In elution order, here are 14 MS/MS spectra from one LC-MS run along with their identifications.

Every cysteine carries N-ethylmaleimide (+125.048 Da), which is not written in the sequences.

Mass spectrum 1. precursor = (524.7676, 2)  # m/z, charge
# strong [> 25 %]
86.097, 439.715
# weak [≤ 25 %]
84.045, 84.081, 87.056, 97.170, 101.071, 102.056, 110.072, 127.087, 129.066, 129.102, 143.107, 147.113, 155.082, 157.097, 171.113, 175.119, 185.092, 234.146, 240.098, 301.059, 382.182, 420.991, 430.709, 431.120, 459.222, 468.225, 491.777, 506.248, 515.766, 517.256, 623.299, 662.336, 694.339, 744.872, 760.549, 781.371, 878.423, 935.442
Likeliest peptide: IGPSASGSSASK (0.99)
Fragment ions:
147.113  y1+
234.146  y2+
623.299  y7+
694.339  y8+
781.371  y9+
878.423  y10+
439.715  y10++
935.442  y11+
468.225  y11++
171.113  b2+
129.102  y1-H2O+
382.182  y9-H2O++
430.709  y10-H2O++
459.222  y11-H2O++
515.766  parent-H2O++
127.087  internal-GP-CO
155.082  internal-GP
157.097  internal-PS-CO
185.092  internal-PS
84.081  K-NH3 immonium
86.097  L/I immonium

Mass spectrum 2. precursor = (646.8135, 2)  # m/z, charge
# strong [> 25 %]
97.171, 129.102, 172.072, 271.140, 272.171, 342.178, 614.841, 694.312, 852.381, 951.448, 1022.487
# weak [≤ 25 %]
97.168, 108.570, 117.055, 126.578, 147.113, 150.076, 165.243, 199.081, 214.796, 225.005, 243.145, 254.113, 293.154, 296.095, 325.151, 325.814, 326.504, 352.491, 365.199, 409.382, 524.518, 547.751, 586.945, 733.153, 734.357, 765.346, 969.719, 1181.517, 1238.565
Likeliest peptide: NGVAVSASSSGSNR (0.90)
Fragment ions:
694.312  y7+
765.346  y8+
852.381  y9+
951.448  y10+
1022.487  y11+
172.072  b2+
271.140  b3+
342.178  b4+
254.113  b3-NH3+
325.151  b4-NH3+
243.145  a3+

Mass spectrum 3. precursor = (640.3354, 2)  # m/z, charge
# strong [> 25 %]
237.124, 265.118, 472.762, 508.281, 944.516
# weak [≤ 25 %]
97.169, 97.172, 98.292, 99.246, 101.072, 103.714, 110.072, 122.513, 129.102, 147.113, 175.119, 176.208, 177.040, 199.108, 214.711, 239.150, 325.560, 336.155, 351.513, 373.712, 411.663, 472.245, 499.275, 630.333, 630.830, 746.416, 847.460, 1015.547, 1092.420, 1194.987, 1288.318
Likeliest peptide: TYAPTGTTPSKR (0.90)
Fragment ions:
175.119  y1+
746.416  y7+
373.712  y7++
847.460  y8+
944.516  y9+
472.762  y9++
1015.547  y10+
508.281  y10++
265.118  b2+
336.155  b3+
499.275  y10-H2O++
237.124  a2+
199.108  internal-PT

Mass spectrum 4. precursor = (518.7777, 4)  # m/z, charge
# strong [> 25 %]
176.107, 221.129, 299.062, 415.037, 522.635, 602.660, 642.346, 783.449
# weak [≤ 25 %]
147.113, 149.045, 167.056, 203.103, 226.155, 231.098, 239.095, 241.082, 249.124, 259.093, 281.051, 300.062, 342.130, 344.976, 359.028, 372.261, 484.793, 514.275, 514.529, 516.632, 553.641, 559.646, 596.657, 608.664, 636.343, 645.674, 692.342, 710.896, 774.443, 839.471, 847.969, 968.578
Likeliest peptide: FTEEPEDKKPLEEKPKK (0.90)
Fragment ions:
147.113  y1+
372.261  y3+
968.578  y8+
484.793  y8++
783.449  y13++
522.635  y13+++
847.969  y14++
608.664  y15+++
642.346  y16+++
249.124  b2+
774.443  y13-H2O++
221.129  a2+
514.275  parent-H2O++++
342.130  internal-PED
514.529  parent-H2O++++ isotope

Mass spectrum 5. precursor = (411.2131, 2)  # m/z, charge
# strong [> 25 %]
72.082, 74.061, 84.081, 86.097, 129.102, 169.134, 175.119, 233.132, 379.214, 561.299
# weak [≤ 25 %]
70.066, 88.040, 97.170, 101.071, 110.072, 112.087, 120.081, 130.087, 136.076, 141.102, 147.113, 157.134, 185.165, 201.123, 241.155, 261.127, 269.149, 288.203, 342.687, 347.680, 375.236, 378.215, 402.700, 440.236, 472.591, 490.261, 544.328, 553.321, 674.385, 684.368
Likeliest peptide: M(ox)IADSLR (0.99)
Fragment ions:
175.119  y1+
288.203  y2+
375.236  y3+
490.261  y4+
561.299  y5+
674.385  y6+
261.127  b2+
233.132  a2+
379.214  parent-CH4SO++
402.700  parent-NH3++
86.097  L/I immonium
88.040  D immonium
112.087  R-NH3 immonium

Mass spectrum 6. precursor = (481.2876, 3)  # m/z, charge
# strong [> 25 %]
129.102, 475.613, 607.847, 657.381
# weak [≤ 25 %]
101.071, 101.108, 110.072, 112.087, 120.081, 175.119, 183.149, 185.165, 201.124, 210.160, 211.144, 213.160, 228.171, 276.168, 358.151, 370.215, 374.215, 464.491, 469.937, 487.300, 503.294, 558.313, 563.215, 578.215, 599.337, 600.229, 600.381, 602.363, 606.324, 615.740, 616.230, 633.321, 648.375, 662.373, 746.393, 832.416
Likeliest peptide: KVVTREELLAQR (0.99)
Fragment ions:
175.119  y1+
374.215  y3+
487.300  y4+
600.381  y5+
558.313  y9++
607.847  y10++
657.381  y11++
228.171  b2+
599.337  y10-NH3++
648.375  y11-H2O++
210.160  b2-H2O+
211.144  b2-NH3+
101.108  a1+
475.613  parent-NH3+++
201.124  internal-VT
101.071  Q immonium
112.087  R-NH3 immonium

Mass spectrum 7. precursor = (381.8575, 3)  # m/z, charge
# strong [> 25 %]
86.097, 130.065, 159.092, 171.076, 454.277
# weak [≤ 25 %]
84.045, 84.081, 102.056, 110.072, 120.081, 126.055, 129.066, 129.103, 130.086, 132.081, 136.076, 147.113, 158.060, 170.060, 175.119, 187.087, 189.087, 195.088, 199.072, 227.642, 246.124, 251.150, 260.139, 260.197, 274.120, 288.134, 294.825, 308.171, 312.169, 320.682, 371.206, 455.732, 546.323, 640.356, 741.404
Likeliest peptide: ESWTWGHIK (0.99)
Fragment ions:
147.113  y1+
260.197  y2+
454.277  y4+
227.642  y4++
640.356  y5+
320.682  y5++
741.404  y6+
371.206  y6++
129.103  y1-H2O+
130.086  y1-NH3+
312.169  y5-NH3++
455.732  y7-NH3++
199.072  b2-H2O+
102.056  a1+
189.087  a2+
195.088  internal-GH
246.124  internal-SW-CO
251.150  internal-HI
260.139  internal-WT-CO
274.120  internal-SW
288.134  internal-WT
308.171  internal-GHI
84.045  E-H2O immonium
84.081  K-NH3 immonium
86.097  L/I immonium
110.072  H immonium
159.092  W immonium

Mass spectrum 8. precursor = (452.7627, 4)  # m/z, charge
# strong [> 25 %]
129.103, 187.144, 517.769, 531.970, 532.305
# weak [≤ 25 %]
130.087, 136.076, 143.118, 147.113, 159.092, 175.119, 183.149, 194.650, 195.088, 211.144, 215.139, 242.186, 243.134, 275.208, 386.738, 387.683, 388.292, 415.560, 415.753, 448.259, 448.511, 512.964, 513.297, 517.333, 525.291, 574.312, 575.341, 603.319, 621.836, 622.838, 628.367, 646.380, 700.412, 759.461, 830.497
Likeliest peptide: TLGHEKLQAALEELKK (0.99)
Fragment ions:
147.113  y1+
275.208  y2+
388.292  y3+
194.650  y3++
517.333  y4+
646.380  y5+
759.461  y6+
830.497  y7+
415.753  y7++
700.412  y12++
512.964  y13+++
531.970  y14+++
215.139  b2+
525.291  b10++
129.103  y1-H2O+
130.087  y1-NH3+
628.367  y5-H2O+
187.144  a2+
448.259  parent-H2O++++
195.088  internal-GH
242.186  internal-KL
243.134  internal-LE
448.511  parent-H2O++++ isotope
513.297  y13+++ isotope
532.305  y14+++ isotope

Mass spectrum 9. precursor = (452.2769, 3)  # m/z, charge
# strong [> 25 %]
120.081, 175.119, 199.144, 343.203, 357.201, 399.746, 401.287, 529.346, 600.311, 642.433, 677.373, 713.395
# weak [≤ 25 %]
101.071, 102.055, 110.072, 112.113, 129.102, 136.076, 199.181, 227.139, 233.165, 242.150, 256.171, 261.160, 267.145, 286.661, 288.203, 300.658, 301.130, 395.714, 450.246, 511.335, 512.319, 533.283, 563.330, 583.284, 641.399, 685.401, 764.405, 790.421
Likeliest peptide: KRDAEILQLIR (0.99)
Fragment ions:
175.119  y1+
288.203  y2+
401.287  y3+
529.346  y4+
642.433  y5+
600.311  b5+
300.658  b5++
713.395  b6+
357.201  b6++
511.335  y4-H2O+
512.319  y4-NH3+
583.284  b5-NH3+
685.401  a6+
242.150  internal-LQ
101.071  Q immonium
102.055  E immonium

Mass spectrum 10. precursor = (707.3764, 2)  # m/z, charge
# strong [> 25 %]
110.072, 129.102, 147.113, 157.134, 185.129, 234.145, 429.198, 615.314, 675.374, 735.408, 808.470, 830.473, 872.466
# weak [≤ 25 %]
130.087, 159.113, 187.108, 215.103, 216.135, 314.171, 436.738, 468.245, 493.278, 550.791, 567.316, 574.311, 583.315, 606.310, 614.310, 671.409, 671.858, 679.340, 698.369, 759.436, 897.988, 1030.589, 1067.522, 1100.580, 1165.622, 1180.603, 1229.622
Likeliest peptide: AIEDIHGLM(ox)ALSK (0.99)
Fragment ions:
147.113  y1+
234.145  y2+
735.408  y7+
872.466  y8+
436.738  y8++
493.278  y9++
1100.580  y10+
550.791  y10++
1229.622  y11+
615.314  y11++
671.858  y12++
185.129  b2+
314.171  b3+
429.198  b4+
679.340  b6+
1067.522  b10+
1180.603  b11+
129.102  y1-H2O+
130.087  y1-NH3+
216.135  y2-H2O+
671.409  y7-CH4SO+
808.470  y8-CH4SO+
1165.622  y11-CH4SO+
583.315  y11-CH4SO++
606.310  y11-H2O++
157.134  a2+
675.374  parent-CH4SO++
698.369  parent-H2O++
110.072  H immonium

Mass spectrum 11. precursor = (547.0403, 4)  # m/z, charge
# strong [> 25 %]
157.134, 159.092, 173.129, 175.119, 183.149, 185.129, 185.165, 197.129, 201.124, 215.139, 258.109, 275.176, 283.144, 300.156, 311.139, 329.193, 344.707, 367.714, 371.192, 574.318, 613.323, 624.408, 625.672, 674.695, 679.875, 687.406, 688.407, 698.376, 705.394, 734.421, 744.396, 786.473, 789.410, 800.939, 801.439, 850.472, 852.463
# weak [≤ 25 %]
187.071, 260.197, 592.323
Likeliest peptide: YFTWDKFKFPHPLAM(ox)IK (0.90)
Fragment ions:
260.197  y2+
688.407  y6+
344.707  y6++
625.672  y15+++
674.695  y16+++
311.139  b2+
624.408  y6-CH4SO+
283.144  a2+
159.092  W immonium
Likely co-fragmented peptide: KITGASFFVLNEALK, 3+, precursor 546.65. Ions: y5+ 574.318, y6+ 687.406, b7+ 705.394, y7+ 786.473, b8+ 852.463

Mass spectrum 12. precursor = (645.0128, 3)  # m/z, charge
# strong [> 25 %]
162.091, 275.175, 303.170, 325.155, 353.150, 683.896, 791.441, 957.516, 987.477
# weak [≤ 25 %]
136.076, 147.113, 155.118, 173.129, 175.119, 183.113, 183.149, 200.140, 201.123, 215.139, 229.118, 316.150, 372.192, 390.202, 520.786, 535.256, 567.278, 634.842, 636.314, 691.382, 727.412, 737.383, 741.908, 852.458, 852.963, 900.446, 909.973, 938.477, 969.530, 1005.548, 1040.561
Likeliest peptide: LDSYSPLAKPLLSGWER picked at isotope +1 (0.90)
Fragment ions:
175.119  y1+
957.516  y8+
683.896  y12++
727.412  y13++
852.458  y15++
909.973  y16++
229.118  b2+
316.150  b3+
201.123  a2+
136.076  Y immonium
852.963  y15++ isotope

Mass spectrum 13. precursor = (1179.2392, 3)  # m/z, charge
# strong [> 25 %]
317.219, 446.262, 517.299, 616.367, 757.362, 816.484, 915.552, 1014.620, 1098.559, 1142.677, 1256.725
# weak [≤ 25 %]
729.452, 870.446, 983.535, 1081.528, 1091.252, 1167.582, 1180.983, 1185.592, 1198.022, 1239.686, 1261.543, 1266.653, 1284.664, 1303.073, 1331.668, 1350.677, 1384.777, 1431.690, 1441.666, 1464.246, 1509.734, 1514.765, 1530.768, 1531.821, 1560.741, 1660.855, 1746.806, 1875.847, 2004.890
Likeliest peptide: NTSFHGILLDSVM(ox)EGEEEM(ox)QNQVVSLVAEGIK (0.99)
Fragment ions:
317.219  y3+
446.262  y4+
517.299  y5+
616.367  y6+
729.452  y7+
816.484  y8+
915.552  y9+
1014.620  y10+
1142.677  y11+
1256.725  y12+
1384.777  y13+
1531.821  y14+
1660.855  y15+
757.362  b7+
870.446  b8+
983.535  b9+
1098.559  b10+
1185.592  b11+
1284.664  b12+
1431.690  b13+
1560.741  b14+
1746.806  b16+
1875.847  b17+
2004.890  b18+
1261.543  b22++
1239.686  y12-NH3+
1081.528  b10-NH3+
1167.582  b11-H2O+
1266.653  b12-H2O+

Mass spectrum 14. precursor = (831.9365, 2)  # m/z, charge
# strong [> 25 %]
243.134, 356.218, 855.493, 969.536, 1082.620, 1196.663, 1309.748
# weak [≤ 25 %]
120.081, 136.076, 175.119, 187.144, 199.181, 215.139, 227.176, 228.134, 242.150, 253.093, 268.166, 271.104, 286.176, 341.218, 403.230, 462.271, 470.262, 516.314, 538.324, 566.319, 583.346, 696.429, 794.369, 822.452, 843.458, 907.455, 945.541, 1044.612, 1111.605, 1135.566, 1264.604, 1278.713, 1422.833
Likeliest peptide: LATLEDIIETLEM(ox)R (0.90)
Fragment ions:
175.119  y1+
794.369  y6+
907.455  y7+
1135.566  y9+
1264.604  y10+
286.176  b3+
843.458  y7-CH4SO+
268.166  b3-H2O+

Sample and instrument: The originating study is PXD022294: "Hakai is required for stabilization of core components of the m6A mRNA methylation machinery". Material from Drosophila melanogaster was analysed. Sample details: strain: S2R+; material: cells; genotype: control knockdown (lacZ dsRNA). Proteins were proteolysed with trypsin. Mass spectrometer: Q Exactive Plus. Fragmentation method: HCD.